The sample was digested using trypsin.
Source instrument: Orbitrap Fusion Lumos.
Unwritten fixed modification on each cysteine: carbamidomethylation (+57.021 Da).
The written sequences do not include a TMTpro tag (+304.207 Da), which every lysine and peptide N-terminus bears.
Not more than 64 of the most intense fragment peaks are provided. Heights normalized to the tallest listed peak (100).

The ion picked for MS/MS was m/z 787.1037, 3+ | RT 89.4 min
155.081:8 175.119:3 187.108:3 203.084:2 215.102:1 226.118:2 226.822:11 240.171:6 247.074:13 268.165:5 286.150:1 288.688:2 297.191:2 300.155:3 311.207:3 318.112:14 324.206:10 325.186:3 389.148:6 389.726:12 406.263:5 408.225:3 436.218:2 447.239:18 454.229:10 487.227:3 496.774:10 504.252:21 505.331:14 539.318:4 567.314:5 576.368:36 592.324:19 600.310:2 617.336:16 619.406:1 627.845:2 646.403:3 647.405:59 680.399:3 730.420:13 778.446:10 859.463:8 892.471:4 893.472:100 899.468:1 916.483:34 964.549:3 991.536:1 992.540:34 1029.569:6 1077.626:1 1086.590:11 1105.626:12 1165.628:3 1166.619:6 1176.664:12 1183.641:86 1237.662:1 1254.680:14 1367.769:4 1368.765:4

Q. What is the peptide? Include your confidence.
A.
  TVAAMDVLAPGIGEIIGGSQR 99%

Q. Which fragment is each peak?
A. 155.08 -> internal-PG, 175.12 -> y(1), 187.11 -> internal-DV-28, 203.08 -> internal-AM, 215.10 -> internal-DV, 226.12 -> internal-APG, 247.07 -> internal-MD, 268.17 -> internal-PGI, 286.15 -> y(2)-17, 300.16 -> internal-IGE, 318.11 -> internal-AMD, 325.19 -> internal-PGIG, 389.15 -> internal-AAMD, 406.26 -> b(1), 454.23 -> internal-PGIGE, 487.23 -> y(5)-17, 504.25 -> y(5), 505.33 -> b(2), 567.31 -> internal-PGIGEI, 576.37 -> b(3), 592.32 -> y(12)^2+, 600.31 -> y(6)-17, 617.34 -> y(6), 619.41 -> a(4), 627.85 -> y(13)^2+, 647.41 -> b(4), 730.42 -> y(7), 778.45 -> b(5), 859.46 -> y(8), 892.47 -> y(18)^2+, 893.47 -> b(6), 916.48 -> y(9), 964.55 -> a(7), 992.54 -> b(7), 1029.57 -> y(10), 1077.63 -> a(8), 1086.59 -> y(11), 1105.63 -> b(8), 1165.63 -> y(12)-18, 1166.62 -> y(12)-17, 1176.66 -> b(9), 1183.64 -> y(12), 1237.66 -> y(13)-17, 1254.68 -> y(13), 1367.77 -> y(14), 1368.77 -> y(14) iso1

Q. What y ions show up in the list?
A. y1, y5, y6, y7, y8, y9, y10, y11, y12, y13, y14 and y18.